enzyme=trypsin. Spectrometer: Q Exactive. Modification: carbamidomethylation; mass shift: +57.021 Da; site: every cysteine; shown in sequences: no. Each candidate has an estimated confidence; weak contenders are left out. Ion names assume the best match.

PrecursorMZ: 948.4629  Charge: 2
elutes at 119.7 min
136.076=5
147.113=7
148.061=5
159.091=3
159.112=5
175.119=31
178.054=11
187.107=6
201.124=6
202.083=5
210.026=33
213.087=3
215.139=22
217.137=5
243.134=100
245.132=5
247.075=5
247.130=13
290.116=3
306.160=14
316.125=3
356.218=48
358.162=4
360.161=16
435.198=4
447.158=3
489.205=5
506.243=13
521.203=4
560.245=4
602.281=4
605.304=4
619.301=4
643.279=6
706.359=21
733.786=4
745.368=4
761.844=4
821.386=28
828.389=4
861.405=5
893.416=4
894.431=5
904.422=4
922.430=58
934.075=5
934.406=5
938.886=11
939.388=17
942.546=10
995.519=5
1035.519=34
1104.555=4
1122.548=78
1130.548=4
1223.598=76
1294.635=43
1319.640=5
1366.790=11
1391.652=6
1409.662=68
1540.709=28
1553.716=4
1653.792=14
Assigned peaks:
175.119	y1
306.160	y2
435.198	y3
506.243	y4
605.304	y5
706.359	y6
821.386	y7
922.430	y8
1035.519	y9
1122.548	y10
1223.598	y11
1294.635	y12
1409.662	y13
1540.709	y14
1653.792	y15
243.134	b2
356.218	b3
602.281	b5
861.405	b8
904.422	y8-H2O
1391.652	y13-H2O
761.844	y14-H2O++
215.139	a2
201.124	internal-SL
217.137	internal-LM-CO
245.132	internal-LM
247.075	internal-MD
360.161	internal-LMD
489.205	internal-ELMD
Potential peptides:
#1 IELMDATSLTDTVAEMR 99%
Modifications: none
Calculated mass: 1894.9016 Da
Mass error: +5.1 ppm
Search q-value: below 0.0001
Precursor neutral mass: 1894.911 Da
Residues whose order the peaks leave open: I1-E2